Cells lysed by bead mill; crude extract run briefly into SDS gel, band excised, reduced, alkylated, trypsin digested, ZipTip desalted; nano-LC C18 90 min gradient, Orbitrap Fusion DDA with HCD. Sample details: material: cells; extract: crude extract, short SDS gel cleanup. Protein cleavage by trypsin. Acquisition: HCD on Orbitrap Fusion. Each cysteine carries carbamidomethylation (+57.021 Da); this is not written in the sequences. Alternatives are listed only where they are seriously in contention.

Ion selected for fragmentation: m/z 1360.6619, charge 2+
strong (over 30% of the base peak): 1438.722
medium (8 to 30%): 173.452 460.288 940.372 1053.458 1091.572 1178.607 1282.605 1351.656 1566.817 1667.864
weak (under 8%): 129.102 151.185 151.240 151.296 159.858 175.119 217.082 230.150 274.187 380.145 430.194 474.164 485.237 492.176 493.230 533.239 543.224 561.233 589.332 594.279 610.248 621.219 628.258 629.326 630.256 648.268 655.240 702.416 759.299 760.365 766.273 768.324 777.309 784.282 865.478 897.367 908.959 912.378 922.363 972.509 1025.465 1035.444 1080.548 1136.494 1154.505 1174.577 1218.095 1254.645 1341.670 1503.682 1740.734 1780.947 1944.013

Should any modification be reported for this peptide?
No, there is none to report.

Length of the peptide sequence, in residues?
It has 24 residues.

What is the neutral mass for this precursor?
Taking the proton mass 1.00728 off the m/z and then multiplying by 2 gives 2719.309 Da.

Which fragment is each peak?
y1 = 175.12; y2 = 274.19; y4 = 460.29; y5 = 589.33; y6 = 702.42; y7 = 865.48; y9 = 1091.57; y10 = 1178.61; y11 = 1341.67; y12 = 1438.72; y13 = 1566.82; y14 = 1667.86; y15 = 1780.95; y16 = 1944.01; y16²⁺ = 972.51; y18²⁺ = 1080.55; y20²⁺ = 1174.58; y21²⁺ = 1218.10; b5 = 430.19; b6 = 561.23; b7 = 648.27; b8 = 777.31; b9 = 940.37; b10 = 1053.46; b11 = 1154.51; b12 = 1282.61; b6-H2O = 543.22; b7-H2O = 630.26; b8-H2O = 759.30; b9-H2O = 922.36; b10-H2O = 1035.44; b11-H2O = 1136.49; a2 = 129.10; a6 = 533.24; a9 = 912.38; a10 = 1025.47; precursor-H2O²⁺ = 1351.66; ES internal = 217.08; TK internal = 230.15; SEY internal = 380.15; SEYI internal = 493.23

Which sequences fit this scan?
GVESGMSEYITKPYSPEYLESVVR
Conf.: confident
Runners-up: none close

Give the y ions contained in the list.
y1, y2, y4, y5, y6, y7, y9, y10, y11, y12, y13, y14, y15, y16, y18, y20 and y21.

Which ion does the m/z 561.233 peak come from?
At m/z 561.233: b6, corresponding to the first 6 residues (GVESGM), charge 1+.

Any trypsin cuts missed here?
No.

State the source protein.
histidine kinase (CFH80_06980, A0A2D3WBD8, Sulfurospirillum cavolei), residues 748 to 771; number of other genes with the same peptide: 1.